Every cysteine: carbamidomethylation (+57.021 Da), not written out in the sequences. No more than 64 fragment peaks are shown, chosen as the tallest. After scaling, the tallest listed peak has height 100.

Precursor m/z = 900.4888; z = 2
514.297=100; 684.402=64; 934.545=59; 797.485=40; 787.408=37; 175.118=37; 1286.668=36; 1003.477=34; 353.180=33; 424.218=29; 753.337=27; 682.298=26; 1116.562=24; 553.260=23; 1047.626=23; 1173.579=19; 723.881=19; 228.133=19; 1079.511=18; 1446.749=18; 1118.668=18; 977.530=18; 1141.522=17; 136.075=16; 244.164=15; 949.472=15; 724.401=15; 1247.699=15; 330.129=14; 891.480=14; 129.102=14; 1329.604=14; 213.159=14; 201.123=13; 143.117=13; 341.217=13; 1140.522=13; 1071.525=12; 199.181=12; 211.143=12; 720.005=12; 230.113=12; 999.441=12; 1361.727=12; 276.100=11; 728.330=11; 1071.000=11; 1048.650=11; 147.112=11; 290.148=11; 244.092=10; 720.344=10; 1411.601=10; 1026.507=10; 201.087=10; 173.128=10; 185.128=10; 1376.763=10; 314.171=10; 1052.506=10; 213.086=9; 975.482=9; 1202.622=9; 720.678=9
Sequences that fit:
  [Gln->pyro-Glu]-QQIAEEALHLGIPIER [high]
Molecular formula: C80H130N22O25
Monoisotopic mass: 1798.9577 Da
Precursor mass error: +2.9 ppm
Backbone bonds with an ion: 11 of 15
Order not shown by the fragments: Q1-I3, P13-E15
Fragment ions:
  175.118 y_1
  185.128 int IA
  201.087 int AE
  211.143 int IP
  314.171 int IAE
  330.129 int AEE
  353.180 b_3
  424.218 b_4
  514.297 y_4
  553.260 b_5
  682.298 b_6
  684.402 y_6
  724.401 y_13 2+
  753.337 b_7
  797.485 y_7
  891.480 precursor-H2O 2+
  934.545 y_8
  975.482 a_9
  1003.477 b_9
  1047.626 y_9
  1116.562 b_10
  1118.668 y_10
  1173.579 b_11
  1247.699 y_11
  1286.668 b_12
  1376.763 y_12

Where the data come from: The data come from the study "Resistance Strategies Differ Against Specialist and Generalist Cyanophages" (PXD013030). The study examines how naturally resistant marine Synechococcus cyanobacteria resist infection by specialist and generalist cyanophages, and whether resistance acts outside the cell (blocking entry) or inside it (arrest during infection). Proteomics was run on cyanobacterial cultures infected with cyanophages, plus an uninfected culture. Sample conditions: organism: Synechococcus; treatment: cyanophage infection. The protease used was trypsin. Note that the data were acquired on Q Exactive with HCD fragmentation.